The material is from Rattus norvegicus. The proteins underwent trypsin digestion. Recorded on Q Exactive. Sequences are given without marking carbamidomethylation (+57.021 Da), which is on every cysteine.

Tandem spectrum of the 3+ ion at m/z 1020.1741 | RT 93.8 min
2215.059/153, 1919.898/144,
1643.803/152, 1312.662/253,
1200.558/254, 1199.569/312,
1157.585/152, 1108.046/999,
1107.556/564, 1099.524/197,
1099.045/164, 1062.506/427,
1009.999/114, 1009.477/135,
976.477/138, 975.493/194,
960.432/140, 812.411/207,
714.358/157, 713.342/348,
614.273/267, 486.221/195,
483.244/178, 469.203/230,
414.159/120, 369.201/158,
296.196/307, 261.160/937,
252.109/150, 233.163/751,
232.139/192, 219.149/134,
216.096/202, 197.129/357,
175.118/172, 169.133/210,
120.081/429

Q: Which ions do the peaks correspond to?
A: 120.081 (immonium F), 169.133 (int. VP-CO), 175.118 (y1+), 197.129 (int. VP), 216.096 (int. SQ), 232.139 (y2+), 233.163 (a2+), 252.109 (int. NH), 261.160 (b2+), 296.196 (int. VPV), 369.201 (y3+), 483.244 (y4+), 614.273 (y5+), 713.342 (y6+), 714.358 (y12++), 812.411 (y7+), 975.493 (y8+), 1009.477 (y17++), 1062.506 (y9+), 1099.045 (y19-NH3++), 1107.556 (y19++), 1199.569 (y10+), 1312.662 (y11+)

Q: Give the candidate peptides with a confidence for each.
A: IFVGNSQVPVVFENTDLHSYVVMNHGR
Certainty: 0.99

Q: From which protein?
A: Nidogen 1 (Nid1, F1LM84), residues 441 to 467.

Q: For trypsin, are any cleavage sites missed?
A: No site was missed.

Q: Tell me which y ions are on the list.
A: y1, y2, y3, y4, y5, y6, y7, y8, y9, y10, y11, y12, y17 and y19.

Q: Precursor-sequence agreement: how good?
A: Calc. m/z 1020.1783, error -4.1 ppm.